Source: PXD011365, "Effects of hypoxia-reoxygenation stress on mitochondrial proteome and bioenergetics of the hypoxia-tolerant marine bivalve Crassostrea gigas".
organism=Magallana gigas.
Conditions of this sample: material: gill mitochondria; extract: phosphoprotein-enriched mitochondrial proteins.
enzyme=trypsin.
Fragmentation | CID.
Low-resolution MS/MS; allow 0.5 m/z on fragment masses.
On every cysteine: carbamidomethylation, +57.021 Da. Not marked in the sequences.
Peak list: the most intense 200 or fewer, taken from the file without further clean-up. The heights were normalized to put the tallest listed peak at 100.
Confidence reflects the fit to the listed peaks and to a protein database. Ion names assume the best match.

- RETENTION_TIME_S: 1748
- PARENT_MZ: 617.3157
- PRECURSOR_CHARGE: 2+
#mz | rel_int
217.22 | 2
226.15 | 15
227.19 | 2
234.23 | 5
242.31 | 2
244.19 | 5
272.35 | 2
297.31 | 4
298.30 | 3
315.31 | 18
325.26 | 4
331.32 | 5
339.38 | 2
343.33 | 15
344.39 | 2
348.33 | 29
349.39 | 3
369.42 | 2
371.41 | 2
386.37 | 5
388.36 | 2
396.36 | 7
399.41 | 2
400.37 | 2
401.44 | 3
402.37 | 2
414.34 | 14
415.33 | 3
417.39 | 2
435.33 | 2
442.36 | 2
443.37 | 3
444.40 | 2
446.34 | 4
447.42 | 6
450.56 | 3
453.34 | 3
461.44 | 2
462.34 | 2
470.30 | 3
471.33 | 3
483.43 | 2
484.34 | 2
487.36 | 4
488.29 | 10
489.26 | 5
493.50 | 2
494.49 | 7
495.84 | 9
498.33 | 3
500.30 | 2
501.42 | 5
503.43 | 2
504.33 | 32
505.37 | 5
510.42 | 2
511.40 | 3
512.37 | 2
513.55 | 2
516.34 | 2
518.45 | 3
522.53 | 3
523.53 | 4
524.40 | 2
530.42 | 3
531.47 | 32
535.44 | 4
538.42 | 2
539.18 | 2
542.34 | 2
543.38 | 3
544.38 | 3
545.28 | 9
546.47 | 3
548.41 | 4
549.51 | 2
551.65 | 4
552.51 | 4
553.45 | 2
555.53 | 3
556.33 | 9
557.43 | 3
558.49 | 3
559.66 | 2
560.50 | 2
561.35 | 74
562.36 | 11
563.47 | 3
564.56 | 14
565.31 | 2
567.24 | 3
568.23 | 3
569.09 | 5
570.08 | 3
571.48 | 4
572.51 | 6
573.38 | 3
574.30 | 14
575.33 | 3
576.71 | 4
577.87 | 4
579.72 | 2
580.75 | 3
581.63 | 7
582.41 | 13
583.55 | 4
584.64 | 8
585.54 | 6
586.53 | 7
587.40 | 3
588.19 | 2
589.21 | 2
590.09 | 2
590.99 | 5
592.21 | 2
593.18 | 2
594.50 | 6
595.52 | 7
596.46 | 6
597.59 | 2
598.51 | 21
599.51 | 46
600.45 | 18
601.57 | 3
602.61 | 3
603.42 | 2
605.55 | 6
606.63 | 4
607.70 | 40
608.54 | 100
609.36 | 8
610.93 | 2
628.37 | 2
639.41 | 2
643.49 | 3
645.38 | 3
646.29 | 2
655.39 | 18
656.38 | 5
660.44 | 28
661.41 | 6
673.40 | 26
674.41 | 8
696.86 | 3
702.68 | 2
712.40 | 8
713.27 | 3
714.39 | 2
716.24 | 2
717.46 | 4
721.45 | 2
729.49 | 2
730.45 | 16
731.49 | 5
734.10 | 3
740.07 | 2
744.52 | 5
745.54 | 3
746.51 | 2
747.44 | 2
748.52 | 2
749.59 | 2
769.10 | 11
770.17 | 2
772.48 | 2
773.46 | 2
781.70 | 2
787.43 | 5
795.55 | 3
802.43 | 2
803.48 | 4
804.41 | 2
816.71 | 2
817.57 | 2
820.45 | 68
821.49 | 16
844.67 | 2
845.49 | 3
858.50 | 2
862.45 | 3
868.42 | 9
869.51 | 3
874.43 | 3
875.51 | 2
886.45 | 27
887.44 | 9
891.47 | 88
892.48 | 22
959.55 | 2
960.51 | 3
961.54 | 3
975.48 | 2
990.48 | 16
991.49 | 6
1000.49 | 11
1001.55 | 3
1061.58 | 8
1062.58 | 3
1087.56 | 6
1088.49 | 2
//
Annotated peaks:
234.23	y2
348.33	y3
504.33	y5
561.35	y6
660.44	y7
820.45	y8
891.47	y9
990.48	y10
495.84	y10 2+
1061.58	y11
531.47	y11 2+
244.19	b3
343.33	b4
414.34	b5
574.30	b6
673.40	b7
730.45	b8
787.43	b9
886.45	b10
1000.49	b11
1087.56	b12
543.38	y6-H2O
226.15	b3-H2O
325.26	b4-H2O
556.33	b6-H2O
655.39	b7-H2O
712.40	b8-H2O
868.42	b10-H2O
315.31	a4
608.54	precursor-H2O 2+
415.33	b5 isotope
505.37	y5 isotope
557.43	b6-H2O isotope
562.36	y6 isotope
575.33	b6 isotope
656.38	b7-H2O isotope
661.41	y7 isotope
674.41	b7 isotope
713.27	b8-H2O isotope
731.49	b8 isotope
821.49	y8 isotope
869.51	b10-H2O isotope
887.44	b10 isotope
892.48	y9 isotope
991.49	y10 isotope
1001.55	b11 isotope
1062.58	y11 isotope
1088.49	b12 isotope
Best hit: ATAVACVGGVNSK
Certainty: confident
PTMs: only the fixed ones | Calculated mass: 1232.6183 Da | Precursor mass error: -1.2 ppm | Share of listed intensity explained: 58% | Bonds covered: 11 of 12 | Measured neutral mass: 1232.617 Da